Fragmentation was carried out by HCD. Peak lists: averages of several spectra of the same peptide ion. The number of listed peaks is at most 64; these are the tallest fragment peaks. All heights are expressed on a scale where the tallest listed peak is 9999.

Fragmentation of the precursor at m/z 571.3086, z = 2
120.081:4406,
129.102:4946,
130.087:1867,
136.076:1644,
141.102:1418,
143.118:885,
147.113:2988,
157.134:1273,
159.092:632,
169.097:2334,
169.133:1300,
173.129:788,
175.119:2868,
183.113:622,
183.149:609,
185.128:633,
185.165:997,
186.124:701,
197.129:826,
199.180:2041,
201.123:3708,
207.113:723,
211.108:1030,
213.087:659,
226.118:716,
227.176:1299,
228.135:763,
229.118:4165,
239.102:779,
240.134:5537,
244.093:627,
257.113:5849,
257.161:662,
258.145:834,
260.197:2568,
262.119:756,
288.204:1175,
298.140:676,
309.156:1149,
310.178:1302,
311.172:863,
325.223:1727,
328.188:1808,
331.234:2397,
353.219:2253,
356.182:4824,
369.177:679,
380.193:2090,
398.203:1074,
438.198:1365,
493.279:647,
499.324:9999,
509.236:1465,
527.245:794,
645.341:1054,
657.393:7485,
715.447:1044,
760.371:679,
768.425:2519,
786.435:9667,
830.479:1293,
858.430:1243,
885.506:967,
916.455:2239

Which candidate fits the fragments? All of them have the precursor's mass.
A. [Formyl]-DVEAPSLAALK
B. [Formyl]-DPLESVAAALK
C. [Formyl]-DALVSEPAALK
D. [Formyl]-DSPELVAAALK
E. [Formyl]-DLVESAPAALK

E.

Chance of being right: 99%
Identified fragments: 147.113 is y1, 260.197 is y2, 331.234 is y3, 499.324 is y5, 657.393 is y7, 786.435 is y8, 885.506 is y9, 257.113 is b2, 356.182 is b3, 129.102 is y1-H2O, 130.087 is y1-NH3, 768.425 is y8-H2O, 239.102 is b2-H2O, 229.118 is a2, 328.188 is a3, 141.102 is internal AP-CO, 157.134 is internal AL-CO, 169.097 is internal AP, 185.128 is internal AL, 240.134 is internal APA, 311.172 is internal APAA, 353.219 is internal PAAL